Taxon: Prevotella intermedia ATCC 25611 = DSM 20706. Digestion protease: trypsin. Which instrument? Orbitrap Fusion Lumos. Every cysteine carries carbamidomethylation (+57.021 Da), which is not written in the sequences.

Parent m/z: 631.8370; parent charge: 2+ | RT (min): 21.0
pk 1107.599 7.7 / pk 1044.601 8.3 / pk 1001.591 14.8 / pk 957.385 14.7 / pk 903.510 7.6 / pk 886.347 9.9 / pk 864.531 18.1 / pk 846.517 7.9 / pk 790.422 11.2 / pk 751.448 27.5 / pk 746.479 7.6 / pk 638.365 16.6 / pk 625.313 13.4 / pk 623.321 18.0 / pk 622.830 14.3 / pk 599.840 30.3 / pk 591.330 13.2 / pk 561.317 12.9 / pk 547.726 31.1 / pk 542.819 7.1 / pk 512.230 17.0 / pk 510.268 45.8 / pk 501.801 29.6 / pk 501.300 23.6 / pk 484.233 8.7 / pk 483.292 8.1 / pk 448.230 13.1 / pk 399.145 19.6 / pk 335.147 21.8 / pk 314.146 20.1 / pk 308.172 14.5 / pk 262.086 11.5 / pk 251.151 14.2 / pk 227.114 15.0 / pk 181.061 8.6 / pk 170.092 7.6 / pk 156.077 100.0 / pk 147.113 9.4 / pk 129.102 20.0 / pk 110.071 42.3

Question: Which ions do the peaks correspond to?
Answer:
* 156.08 = y1
* 227.11 = y2
* 314.15 = y3
* 510.27 = y5
* 638.37 = y6
* 751.45 = y7
* 864.53 = y8
* 1001.59 = y9
* 501.30 = y9++
* 262.09 = b2
* 399.15 = b3
* 512.23 = b4
* 625.31 = b5
* 1107.60 = b10
* 846.52 = y8-H2O
* 335.15 = b3-CH4SO
* 448.23 = b4-CH4SO
* 561.32 = b5-CH4SO
* 484.23 = a4
* 599.84 = precursor-CH4SO++
* 622.83 = precursor-H2O++
* 623.32 = precursor-NH3++
* 251.15 = HL internal
* 110.07 = H immonium
* 501.80 = y9++ 13C

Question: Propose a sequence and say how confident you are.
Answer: NM[+15.9949]HLLKPVSAH - high, 99%

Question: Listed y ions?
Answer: y1, y2, y3, y5, y6, y7, y8 and y9.

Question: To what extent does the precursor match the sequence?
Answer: A theoretical m/z of 631.8373 puts the error at -0.5 ppm.

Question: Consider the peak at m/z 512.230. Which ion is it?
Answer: The peak at m/z 512.230 is the ion b4, which here means the first 4 residues (NMHL), charge 1+.